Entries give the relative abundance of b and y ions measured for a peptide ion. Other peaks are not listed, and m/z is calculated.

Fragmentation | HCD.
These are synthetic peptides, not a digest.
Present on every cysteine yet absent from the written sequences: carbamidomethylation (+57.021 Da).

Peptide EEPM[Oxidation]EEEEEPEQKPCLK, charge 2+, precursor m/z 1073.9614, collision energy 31
147.113 2 y1
259.092 7 b2
420.228 3 y3
503.181 22 b4
517.280 74 y4
632.223 14 b5
645.375 11 y5
761.266 13 b6
773.434 10 y6
890.308 20 b7
896.392 3 y14(2+)
944.919 100 y15(2+)
999.529 67 y8
1019.351 3 b8
1128.572 13 y9
1148.394 7 b9
1257.614 11 y10
1386.657 9 y11
1515.700 3 y12

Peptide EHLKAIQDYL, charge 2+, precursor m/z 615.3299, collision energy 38
132.102 14 y1
267.109 100 b2
295.165 17 y2
346.708 2 b6(2+)
380.193 61 b3
468.251 4 b8(2+)
508.288 13 b4
579.325 27 b5
692.409 14 b6
820.468 7 b7
850.467 2 y7
935.495 10 b8
963.551 3 y8

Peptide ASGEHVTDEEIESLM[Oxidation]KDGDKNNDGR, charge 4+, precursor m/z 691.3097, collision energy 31
159.076 12 b2
175.119 8 y1
216.098 3 b3
232.140 72 y2
288.130 2 y5(2+)
345.140 3 b4
347.167 7 y3
352.178 11 y6(2+)
399.175 4 b8(2+)
422.523 2 y11(3+)
438.202 32 y8(2+)
460.217 3 y12(3+)
461.210 14 y4
463.696 12 b9(2+)
482.199 17 b5
489.228 14 y13(3+)
495.715 9 y9(2+)
528.217 24 b10(2+)
532.242 8 y14(3+)
559.763 20 y10(2+)
569.937 14 y15(3+)
575.253 34 y5
581.268 27 b6
584.759 5 b11(2+)
612.951 3 y16(3+)
633.281 34 y11(2+)
682.315 22 b7
689.823 23 y12(2+)
694.308 2 y18(3+)
703.348 21 y6
727.990 3 y19(3+)
733.339 78 y13(2+)
797.342 22 b8
797.860 91 y14(2+)
806.699 5 y21(3+)
818.375 4 y7
844.366 7 b23(3+)
854.402 28 y15(2+)
868.721 5 y23(3+)
875.397 20 y8
897.731 7 y24(3+)
918.923 7 y16(2+)
926.385 44 b9
944.417 9 b17(2+)
983.445 4 y17(2+)
990.424 18 y9
1030.442 3 b19(2+)
1040.958 3 y18(2+)
1055.428 100 b10
1091.482 7 y19(2+)
1118.518 9 y10
1168.512 14 b11
1297.554 3 b12

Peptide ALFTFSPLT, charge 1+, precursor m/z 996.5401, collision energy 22
330.202 49 y3
332.197 4 b3
417.234 50 y4
433.245 13 b4
564.303 12 y5
580.313 22 b5
665.350 13 y6
667.345 100 b6
764.398 10 b7
812.419 17 y7
877.482 44 b8

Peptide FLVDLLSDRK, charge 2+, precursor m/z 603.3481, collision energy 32
147.113 6 y1
261.160 94 b2
303.214 21 y2
360.228 6 b3
366.224 9 y6(2+)
418.241 6 y3
423.738 12 y7(2+)
473.272 41 y8(2+)
475.255 13 b4
505.273 38 y4
529.814 20 y9(2+)
588.339 6 b5
618.357 49 y5
731.441 41 y6
846.468 90 y7
945.536 100 y8
1058.620 6 y9
1059.583 4 b9

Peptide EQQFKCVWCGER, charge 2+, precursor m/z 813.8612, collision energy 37
175.119 23 y1
258.108 25 b2
361.183 18 y3
386.167 10 b3
521.214 19 y4
547.747 4 y8(2+)
707.293 43 y5
806.361 30 y6
966.392 100 y7
1094.487 49 y8
1241.555 41 y9
1369.614 19 y10